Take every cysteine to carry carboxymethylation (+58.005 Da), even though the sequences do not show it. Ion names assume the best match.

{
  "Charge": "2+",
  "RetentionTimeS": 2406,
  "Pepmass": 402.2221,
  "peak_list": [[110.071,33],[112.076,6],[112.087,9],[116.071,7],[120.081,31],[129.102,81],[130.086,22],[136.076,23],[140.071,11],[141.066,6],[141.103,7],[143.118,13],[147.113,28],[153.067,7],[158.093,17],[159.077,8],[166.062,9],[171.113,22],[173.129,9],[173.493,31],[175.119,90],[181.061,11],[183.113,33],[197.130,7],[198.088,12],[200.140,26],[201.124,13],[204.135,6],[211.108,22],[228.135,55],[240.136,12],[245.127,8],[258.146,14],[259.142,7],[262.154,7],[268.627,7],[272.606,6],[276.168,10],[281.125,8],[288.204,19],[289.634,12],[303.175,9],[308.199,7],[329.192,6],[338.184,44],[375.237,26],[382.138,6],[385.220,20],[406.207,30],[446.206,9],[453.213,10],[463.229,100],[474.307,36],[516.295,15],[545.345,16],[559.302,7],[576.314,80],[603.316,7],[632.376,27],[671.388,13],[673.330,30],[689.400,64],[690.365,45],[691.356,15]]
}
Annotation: 112.09 Imm-R-17 | 158.09 y1-17 | 175.12 y1 | 200.14 a2 | 211.11 b2-17 | 228.14 b2 | 245.13 y2-17 | 262.15 y2 | 406.21 y4 | 446.21 y5-17 | 463.23 y5 | 576.31 y6 | 673.33 y7-17 | 690.37 y7
Proposed peptide: LNLGGSSR, almost certain
Modifications: none | Elemental formula: C32H58N12O12 | Precursor error: -0.1 ppm | Bond coverage: 6 of 7 | Source protein: Gasdermin-E (GSDME, O60443) | Protein positions: 101-108 | Measured neutral mass: 802.430 Da
Another precursor seems to contribute: LGSAVVTR/2 at m/z 401.74, with 171.11 b2 | 258.15 b3 | 276.17 y2 | 375.24 y3 | 474.31 y4 | 545.35 y5 | 632.38 y6 | 689.40 y7

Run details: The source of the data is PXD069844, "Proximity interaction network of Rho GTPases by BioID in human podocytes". The sample analysed here came from Homo sapiens. The sample: material: immortalized podocytes, streptavidin pulldown; treatment: BioID bait Cdc42; genotype: wild type. Digestion of the proteins employed trypsin. The experiment used Orbitrap Fusion as its mass spectrometer.